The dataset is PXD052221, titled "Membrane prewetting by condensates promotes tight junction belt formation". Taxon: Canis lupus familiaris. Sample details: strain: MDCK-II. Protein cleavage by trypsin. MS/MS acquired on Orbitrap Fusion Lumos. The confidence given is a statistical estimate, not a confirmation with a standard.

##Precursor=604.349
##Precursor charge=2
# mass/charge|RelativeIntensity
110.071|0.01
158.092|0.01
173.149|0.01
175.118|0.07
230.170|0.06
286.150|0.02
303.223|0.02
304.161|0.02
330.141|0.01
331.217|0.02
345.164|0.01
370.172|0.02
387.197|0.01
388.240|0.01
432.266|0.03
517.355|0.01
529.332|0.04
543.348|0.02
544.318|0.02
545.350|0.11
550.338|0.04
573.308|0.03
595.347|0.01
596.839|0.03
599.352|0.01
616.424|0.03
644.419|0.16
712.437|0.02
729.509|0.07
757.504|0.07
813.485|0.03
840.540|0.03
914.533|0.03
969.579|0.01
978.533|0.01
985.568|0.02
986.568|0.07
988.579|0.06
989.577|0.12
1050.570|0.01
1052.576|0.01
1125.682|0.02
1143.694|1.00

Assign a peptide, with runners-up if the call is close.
{"(+229.16)-TTLVIM(+15.99)ER": "99%"}

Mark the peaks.
175.12 y1; 304.16 y2; 331.22 b1; 432.27 b2; 545.35 b3; 644.42 b4; 757.50 b5; 158.09 y1-NH3; 286.15 y2-H2O; 387.20 y3-CH4SO; 599.35 y5-CH4SO; 712.44 y6-CH4SO; 813.49 y7-CH4SO; 840.54 b6-CH4SO; 969.58 b7-CH4SO; 303.22 a1; 517.36 a3; 616.42 a4; 729.51 a5; 595.35 precursor-H2O++; 230.17 tag ion